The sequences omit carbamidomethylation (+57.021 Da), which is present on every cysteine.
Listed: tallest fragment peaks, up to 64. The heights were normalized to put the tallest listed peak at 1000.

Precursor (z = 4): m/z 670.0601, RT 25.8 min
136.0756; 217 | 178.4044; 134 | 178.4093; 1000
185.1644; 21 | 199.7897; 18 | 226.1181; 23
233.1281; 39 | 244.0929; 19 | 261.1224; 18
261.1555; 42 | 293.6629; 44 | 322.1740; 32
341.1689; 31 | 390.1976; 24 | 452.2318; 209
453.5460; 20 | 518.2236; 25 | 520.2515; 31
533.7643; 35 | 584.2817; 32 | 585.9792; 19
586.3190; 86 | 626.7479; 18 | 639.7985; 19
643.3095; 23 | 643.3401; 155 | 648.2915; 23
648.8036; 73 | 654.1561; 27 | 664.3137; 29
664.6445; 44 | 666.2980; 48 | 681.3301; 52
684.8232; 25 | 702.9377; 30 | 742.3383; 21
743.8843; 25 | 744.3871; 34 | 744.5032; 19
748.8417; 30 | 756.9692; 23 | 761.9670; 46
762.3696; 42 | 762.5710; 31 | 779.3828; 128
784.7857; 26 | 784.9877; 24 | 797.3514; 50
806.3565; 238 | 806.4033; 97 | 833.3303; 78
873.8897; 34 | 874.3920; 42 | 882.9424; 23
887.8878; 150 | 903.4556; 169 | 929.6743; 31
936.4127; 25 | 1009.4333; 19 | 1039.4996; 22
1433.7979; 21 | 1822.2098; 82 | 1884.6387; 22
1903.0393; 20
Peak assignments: 261.1555: y2 +NK | 390.1976: y3 +E | 586.3190: y5 +PV | 293.6629: y5^2+ | 643.3401: y6 +G | 322.1740: y6^2+ | 806.4033: y7 +Y | 903.4556: y8 +P | 452.2318: y8^2+ | 533.7643: y9^2+ +Y | 666.2980: b5 | 779.3828: b6 +L | 1039.4996: b8 +PY | 520.2515: b8^2+ | 584.2817: b9^2+ +Q | 648.8036: b10^2+ +E | 748.8417: b12^2+ +AE | 806.3565: b13^2+ +D | 887.8878: b14^2+ +Y | 936.4127: b15^2+ +P | 648.2915: b5-H2O | 639.7985: b10-H2O^2+ | 797.3514: b13-H2O^2+ | 1009.4333: b16-NH3^2+ | 233.1281: internal PY-CO | 244.0929: internal EN | 261.1224: internal PY | 518.2236: internal PYQE | 643.3095: internal PYGPVE | 136.0756: imm(Y)
Top candidate: EYHHVLPYQEAEDYPYGPVENK [firm]
Modified residues: none | Precursor error: -0.7 ppm | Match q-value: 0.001 | Protein: Nucleosome-remodeling factor subunit BPTF (BPTF, Q12830) | Residues: 339-360 | Organism: Homo sapiens

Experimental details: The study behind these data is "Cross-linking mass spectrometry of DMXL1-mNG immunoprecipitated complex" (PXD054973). The sample derives from Homo sapiens. Conditions of this sample: strain: U2OS; material: cells; genotype: DMXL1-mNeonGreen tagged; extract: anti-mNeonGreen immunoprecipitate, DSSO cross-linked peptides. The enzyme used for digestion was trypsin. Fragmentation was carried out by HCD, with Orbitrap Fusion Lumos as the instrument.